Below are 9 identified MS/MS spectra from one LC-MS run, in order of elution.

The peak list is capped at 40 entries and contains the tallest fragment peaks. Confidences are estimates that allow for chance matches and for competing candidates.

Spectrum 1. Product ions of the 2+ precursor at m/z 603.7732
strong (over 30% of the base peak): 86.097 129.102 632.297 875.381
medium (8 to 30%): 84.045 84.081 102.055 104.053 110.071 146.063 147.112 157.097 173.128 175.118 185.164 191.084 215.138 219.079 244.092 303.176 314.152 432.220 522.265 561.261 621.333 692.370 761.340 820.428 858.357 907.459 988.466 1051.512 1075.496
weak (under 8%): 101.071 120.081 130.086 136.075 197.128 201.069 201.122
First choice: MSINEAEEQR
Reliability: secure
Peak labels: 84.045 = immonium E-H2O, 86.097 = immonium L/I, 101.071 = immonium Q, 102.055 = immonium E, 104.053 = immonium M, 173.128 = internal SI-CO, 175.118 = y1, 191.084 = a2, 201.069 = b2-H2O, 201.122 = internal SI, 219.079 = b2, 244.092 = internal NE, 303.176 = y2, 314.152 = b3-H2O, 432.220 = y3, 561.261 = y4, 632.297 = y5, 761.340 = y6, 858.357 = y7-NH3, 875.381 = y7, 988.466 = y8, 1075.496 = y9

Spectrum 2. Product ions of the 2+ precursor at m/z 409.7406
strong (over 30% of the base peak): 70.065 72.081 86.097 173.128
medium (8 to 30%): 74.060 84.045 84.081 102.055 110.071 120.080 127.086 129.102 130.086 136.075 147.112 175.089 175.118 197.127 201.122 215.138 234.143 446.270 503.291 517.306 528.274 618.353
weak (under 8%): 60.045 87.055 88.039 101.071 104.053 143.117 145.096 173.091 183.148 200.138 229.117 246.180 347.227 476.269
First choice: SLTAALSR
Reliability: secure
Peak labels: 60.045 = a1, 74.060 = immonium T, 86.097 = immonium L/I, 173.128 = a2, 175.118 = y1, 201.122 = b2, 446.270 = y4, 517.306 = y5, 618.353 = y6

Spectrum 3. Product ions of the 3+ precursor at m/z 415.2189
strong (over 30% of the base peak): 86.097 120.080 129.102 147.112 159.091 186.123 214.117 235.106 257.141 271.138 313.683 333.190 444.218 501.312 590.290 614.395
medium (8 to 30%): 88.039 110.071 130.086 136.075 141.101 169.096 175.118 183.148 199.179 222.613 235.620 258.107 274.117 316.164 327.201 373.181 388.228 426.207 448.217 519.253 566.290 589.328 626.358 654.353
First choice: TDRAPLAADWK
Reliability: secure
Peak labels: 86.097 = immonium L/I, 88.039 = immonium D, 129.102 = y1-H2O, 130.086 = y1-NH3, 141.101 = internal AP-CO, 147.112 = y1, 159.091 = immonium W, 169.096 = internal AP, 222.613 = b4++, 258.107 = internal AAD, 271.138 = b5++, 316.164 = y2-NH3, 333.190 = y2, 373.181 = b3, 426.207 = b4-H2O, 444.218 = b4, 448.217 = y3, 519.253 = y4, 590.290 = y5, 626.358 = a6, 654.353 = b6

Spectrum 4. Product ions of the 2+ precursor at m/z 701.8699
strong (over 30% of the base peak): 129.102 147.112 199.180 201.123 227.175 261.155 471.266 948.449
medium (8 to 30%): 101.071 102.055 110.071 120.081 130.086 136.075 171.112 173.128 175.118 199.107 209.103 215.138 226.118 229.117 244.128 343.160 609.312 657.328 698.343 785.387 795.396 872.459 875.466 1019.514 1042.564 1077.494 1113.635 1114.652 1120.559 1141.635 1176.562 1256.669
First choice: LLVEYQADPQAR
Reliability: secure
Peak labels: 101.071 = immonium Q, 102.055 = immonium E, 136.075 = immonium Y, 175.118 = y1, 199.180 = a2, 227.175 = b2, 471.266 = y4, 657.328 = y6, 785.387 = y7, 948.449 = y8, 1077.494 = y9, 1176.562 = y10

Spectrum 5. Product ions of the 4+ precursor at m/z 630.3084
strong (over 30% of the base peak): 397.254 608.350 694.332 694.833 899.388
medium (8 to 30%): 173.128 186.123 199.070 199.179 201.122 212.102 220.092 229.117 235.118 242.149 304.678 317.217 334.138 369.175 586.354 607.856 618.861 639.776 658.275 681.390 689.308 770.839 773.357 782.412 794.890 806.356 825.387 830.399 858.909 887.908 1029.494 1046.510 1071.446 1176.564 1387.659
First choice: QREEDYRWDVYAEGIPHNIK
Reliability: probable
Peak labels: 304.678 = y5++, 608.350 = y5, 639.776 = b9++, 658.275 = b5, 689.308 = b10++, 770.839 = b11++, 806.356 = b12++, 899.388 = b14++

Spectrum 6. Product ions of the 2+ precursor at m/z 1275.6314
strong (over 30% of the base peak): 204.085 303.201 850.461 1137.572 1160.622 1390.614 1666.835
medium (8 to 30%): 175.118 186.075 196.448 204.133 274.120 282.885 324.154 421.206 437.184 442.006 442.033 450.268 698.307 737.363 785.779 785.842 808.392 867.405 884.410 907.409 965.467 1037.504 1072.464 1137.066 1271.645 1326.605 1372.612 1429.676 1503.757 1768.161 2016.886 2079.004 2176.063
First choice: YGGPPPESVYSGAQPNVGTEIFVGK
Reliability: probable
Peak labels: 204.133 = y2, 303.201 = y3, 324.154 = internal PPE, 421.206 = internal PPPE, 450.268 = y4, 698.307 = b7, 850.461 = y8, 884.410 = b9, 1137.066 = y22++, 1137.572 = y22++ M+1, 1160.622 = y11, 1271.645 = y12-NH3, 1372.612 = b14-H2O, 1390.614 = b14, 1503.757 = y15, 1666.835 = y16, 2079.004 = y20, 2176.063 = y21

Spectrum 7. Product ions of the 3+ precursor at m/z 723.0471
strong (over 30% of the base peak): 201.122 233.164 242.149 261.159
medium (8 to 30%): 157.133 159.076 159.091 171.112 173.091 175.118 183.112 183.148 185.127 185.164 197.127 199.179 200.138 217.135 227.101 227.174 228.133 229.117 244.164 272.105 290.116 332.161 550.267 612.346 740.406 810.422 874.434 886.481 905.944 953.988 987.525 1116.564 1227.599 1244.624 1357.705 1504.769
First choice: LFASMIFLQEIFDEHAKK
Reliability: secure
Peak labels: 159.076 = internal AS, 200.138 = internal AK, 233.164 = a2, 242.149 = internal LQ, 261.159 = b2, 272.105 = internal ASM-H2O, 290.116 = internal ASM, 332.161 = internal SMI, 550.267 = b5, 612.346 = y5, 810.422 = b7, 874.434 = y7, 953.988 = y16++, 987.525 = y8, 1116.564 = y9, 1227.599 = y10-NH3, 1244.624 = y10, 1357.705 = y11, 1504.769 = y12

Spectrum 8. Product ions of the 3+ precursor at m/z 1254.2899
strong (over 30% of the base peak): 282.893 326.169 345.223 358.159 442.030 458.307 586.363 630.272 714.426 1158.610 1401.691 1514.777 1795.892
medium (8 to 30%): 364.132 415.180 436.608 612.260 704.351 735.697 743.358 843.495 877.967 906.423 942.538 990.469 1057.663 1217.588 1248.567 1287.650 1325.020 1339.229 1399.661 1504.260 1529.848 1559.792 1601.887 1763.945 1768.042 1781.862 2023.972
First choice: YSMVLFTGGDLLEDSTIQEFLNESEDLQQLVAR
Reliability: probable
Peak labels: 345.223 = y3, 358.159 = internal LED, 364.132 = b3-H2O, 458.307 = y4, 586.363 = y5, 714.426 = y6, 942.538 = y8, 1158.610 = y10, 1287.650 = y11, 1401.691 = y12, 1514.777 = y13

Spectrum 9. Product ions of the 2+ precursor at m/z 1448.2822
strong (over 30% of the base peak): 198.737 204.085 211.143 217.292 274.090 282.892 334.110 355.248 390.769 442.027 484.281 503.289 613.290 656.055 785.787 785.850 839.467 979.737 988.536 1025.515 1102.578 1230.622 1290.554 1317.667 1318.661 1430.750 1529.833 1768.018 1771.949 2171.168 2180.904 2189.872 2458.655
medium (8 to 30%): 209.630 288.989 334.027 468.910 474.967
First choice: AGQVADAILDAVIEVLSQNPSSTLNTIR
Reliability: probable
Peak labels: 503.289 = y4, 613.290 = b7, 988.536 = y9, 1025.515 = b11, 1102.578 = y10, 1317.667 = y12, 1318.661 = y12 M+1, 1430.750 = y13, 1771.949 = y16

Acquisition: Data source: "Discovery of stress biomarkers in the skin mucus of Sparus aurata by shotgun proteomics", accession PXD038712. Species sampled: Sparus aurata. Sample conditions: material: skin mucus; treatment: hypoxia. Protein cleavage by trypsin. Instrument = Q Exactive.